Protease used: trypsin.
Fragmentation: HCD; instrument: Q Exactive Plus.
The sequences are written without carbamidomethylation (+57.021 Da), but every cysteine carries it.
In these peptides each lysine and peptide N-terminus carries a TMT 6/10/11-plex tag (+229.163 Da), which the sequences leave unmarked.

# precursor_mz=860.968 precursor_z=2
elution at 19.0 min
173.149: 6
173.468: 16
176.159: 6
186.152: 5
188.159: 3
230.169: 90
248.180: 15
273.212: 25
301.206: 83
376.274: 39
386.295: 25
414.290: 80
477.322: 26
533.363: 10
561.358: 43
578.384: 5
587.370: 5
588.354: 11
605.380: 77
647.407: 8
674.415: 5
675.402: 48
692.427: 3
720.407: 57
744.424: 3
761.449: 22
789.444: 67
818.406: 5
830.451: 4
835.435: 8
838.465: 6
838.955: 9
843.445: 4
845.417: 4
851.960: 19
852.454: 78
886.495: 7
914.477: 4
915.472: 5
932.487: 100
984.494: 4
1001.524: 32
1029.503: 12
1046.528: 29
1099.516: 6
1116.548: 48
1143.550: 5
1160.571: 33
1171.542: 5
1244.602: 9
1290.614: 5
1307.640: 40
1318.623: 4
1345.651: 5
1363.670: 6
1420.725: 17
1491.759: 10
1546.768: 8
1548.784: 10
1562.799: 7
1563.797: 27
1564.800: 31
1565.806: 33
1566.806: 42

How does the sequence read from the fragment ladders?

The precursor appears at m/z 860.968 with charge 2+; its neutral mass is 1719.921 Da.

Start at 19.018 (water plus a proton) and follow the y series from the C-terminus:
y1 376.274: +357.256 = K(+229.16)
y2 477.322: +101.048 = T
y3 605.380: +128.058 = Q
y4 720.407: +115.027 = D
y5 835.435: +115.028 = D
y6 932.487: +97.052 = P
y7 1046.528: +114.041 = N
y8 1160.571: +114.043 = N
y9 1307.640: +147.069 = F
y10 1420.725: +113.085 = L/I
Step from the last y ion to MH+: 300.20 = A with the terminal +229.16

b ladder, starting at 1.007 for a proton, read from the N-terminus:
b1 301.206: +300.199 = A with the terminal +229.16
b2 414.290: +113.084 = L/I
b3 561.358: +147.068 = F
b4 675.402: +114.044 = N
b5 789.444: +114.042 = N
b6 886.495: +97.051 = P
b7 1001.524: +115.029 = D
b8 1116.548: +115.024 = D
b9 1244.602: +128.054 = Q
b10 1345.651: +101.049 = T
From the end of the b ladder to the whole peptide (MH+, less water): 357.27 = K(+229.16)

For the matched peptide, AIFNNPDDQTK, the calculated mass is 1719.920 Da. Telling L from I takes more than these masses.

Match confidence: very high, 99%
Peak assignments: 932.487 y6 | 230.169 intact tag | 301.206 b1 | 414.290 b2 | 852.454 p-NH3++ | 605.380 y3 | 789.444 b5 | 720.407 y4 | 1116.548 b8 | 675.402 b4 | 561.358 b3 | 1307.640 y9 | 376.274 y1 | 1160.571 y8 | 1001.524 b7 | 1046.528 y7 | 477.322 y2 | 386.295 a2 | 273.212 a1 | 761.449 a5 | 851.960 p-H2O++ | 1420.725 y10 | 1029.503 y7-NH3 | 588.354 y3-NH3 | 533.363 a3 | 1244.602 b9 | 835.435 y5 | 647.407 a4 | 886.495 b6 | 1099.516 b8-NH3 | 1290.614 y9-NH3 | 1345.651 b10 | 915.472 y6-H2O isotope | 1143.550 y8-NH3 | 587.370 y3-H2O | 818.406 y5-NH3 | 914.477 y6-H2O | 984.494 b7-NH3